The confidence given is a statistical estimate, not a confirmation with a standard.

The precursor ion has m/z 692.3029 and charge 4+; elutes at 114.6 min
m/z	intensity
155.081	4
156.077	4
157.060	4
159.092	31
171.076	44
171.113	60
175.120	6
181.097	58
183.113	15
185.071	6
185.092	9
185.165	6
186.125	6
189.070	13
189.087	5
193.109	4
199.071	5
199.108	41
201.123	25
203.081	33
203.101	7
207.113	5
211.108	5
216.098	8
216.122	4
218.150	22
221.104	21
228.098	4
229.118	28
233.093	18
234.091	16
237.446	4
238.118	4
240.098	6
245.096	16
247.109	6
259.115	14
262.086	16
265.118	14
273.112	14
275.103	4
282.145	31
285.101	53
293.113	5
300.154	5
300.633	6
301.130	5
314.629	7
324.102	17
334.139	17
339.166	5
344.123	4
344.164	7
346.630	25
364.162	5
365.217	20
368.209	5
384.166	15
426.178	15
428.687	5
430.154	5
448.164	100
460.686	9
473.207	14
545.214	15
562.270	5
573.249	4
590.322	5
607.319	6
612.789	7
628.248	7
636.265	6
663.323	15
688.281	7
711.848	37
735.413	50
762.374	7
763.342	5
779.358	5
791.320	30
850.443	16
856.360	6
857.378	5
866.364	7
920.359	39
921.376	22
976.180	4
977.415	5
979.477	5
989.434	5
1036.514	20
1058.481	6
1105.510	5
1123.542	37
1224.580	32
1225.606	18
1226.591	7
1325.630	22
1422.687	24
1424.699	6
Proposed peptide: M[+15.9949]HYPM[+15.9949]VEYC[+57.0215]TPTTSGEDVRDFAK, very strong
Mods: oxidation on M1, oxidation on M5 and carbamidomethylation on C9; Formula: C118H176N30O41S3; Theoretical neutral mass: 2765.1771 Da; Error: +1.9 ppm
Ion assignments:
  171.076 internal TS-H2O
  171.113 internal TP-CO
  181.097 internal TP-H2O
  183.113 y3²⁺
  185.092 internal TT-H2O
  189.087 internal TS
  199.108 internal TP
  201.123 y2-NH3
  203.101 internal TT
  211.108 internal VE-H2O
  218.150 y2
  221.104 b2-CH4SO
  229.118 internal VE
  234.091 internal C[+57.0215]T-CO
  245.096 internal PM[+15.9949]
  247.109 internal M[+15.9949]V
  262.086 internal C[+57.0215]T
  265.118 internal EY-CO
  273.112 b4²⁺
  275.103 internal EY-H2O
  282.145 internal TPT-H2O
  285.101 b2
  293.113 internal EY
  300.154 internal TPT
  301.130 internal HY
  324.102 internal YC[+57.0215]
  334.139 internal DFA
  344.164 internal PM[+15.9949]V
  346.630 b5²⁺
  365.217 y3
  368.209 y6²⁺
  384.166 b3-CH4SO
  430.154 b3-H2O
  448.164 b3
  460.686 b7²⁺
  473.207 internal PM[+15.9949]VE
  545.214 b4
  562.270 y10²⁺
  573.249 internal PTTSGE
  612.789 y11²⁺
  636.265 internal PM[+15.9949]VEY
  663.323 y12²⁺
  711.848 y13²⁺
  735.413 y6
  762.374 y14²⁺
  791.320 b6
  850.443 y7
  856.360 b7-CH4SO
  920.359 b7
  979.477 y8
  1036.514 y9
  1105.510 y10-H2O
  1123.542 y10
  1224.580 y11
  1325.630 y12
  1422.687 y13

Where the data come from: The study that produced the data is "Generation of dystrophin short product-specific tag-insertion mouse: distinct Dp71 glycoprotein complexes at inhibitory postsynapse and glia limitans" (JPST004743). This one is from Mus musculus. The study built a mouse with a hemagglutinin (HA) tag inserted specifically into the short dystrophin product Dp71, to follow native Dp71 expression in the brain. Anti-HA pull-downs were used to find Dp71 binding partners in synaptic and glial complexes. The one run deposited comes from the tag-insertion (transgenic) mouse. The enzyme used for digestion was trypsin. Setup: Q Exactive, HCD.